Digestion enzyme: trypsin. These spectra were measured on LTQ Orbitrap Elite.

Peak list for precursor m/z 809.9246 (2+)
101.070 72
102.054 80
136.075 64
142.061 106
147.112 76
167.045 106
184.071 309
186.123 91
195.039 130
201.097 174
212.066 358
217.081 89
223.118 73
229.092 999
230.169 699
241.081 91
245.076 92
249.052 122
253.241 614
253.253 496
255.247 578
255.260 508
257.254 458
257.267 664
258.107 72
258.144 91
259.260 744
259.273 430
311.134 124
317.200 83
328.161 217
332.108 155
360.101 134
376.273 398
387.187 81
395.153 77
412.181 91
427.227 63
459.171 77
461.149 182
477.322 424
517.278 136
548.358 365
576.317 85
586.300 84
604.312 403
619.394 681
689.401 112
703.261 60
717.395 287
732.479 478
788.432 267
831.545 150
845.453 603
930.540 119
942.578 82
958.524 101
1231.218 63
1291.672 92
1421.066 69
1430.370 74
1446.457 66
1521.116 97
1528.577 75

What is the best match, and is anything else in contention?
NNVTDDEVIAATK(+229.16), probability 99%

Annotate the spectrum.
y1	376.273
y2	477.322
y3	548.358
y4	619.394
y5	732.479
y6	831.545
b2	229.092
b3	328.161
y7-H2O	942.578
b2-NH3	212.066
b3-NH3	311.134
b4-NH3	412.181
a2	201.097
int. TDD	332.108
int. DDE	360.101
int. DDEV	459.171
int. TDDE	461.149
imm(E)	102.054
whole tag	230.169

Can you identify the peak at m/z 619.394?
The ion observed at m/z 619.394 is y4. It represents the last 4 residues (AATK), charge 1+.

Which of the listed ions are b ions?
b2 and b3.

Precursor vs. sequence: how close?
theoretical_mz=809.9279; error=-4.1 ppm.

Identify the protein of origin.
ATP-binding cassette, subfamily B (MDR/TAP), member 1 (MGAL_10B000800, A0A8B6DW57), residues 547 to 559; number of other genes with the same peptide: 2.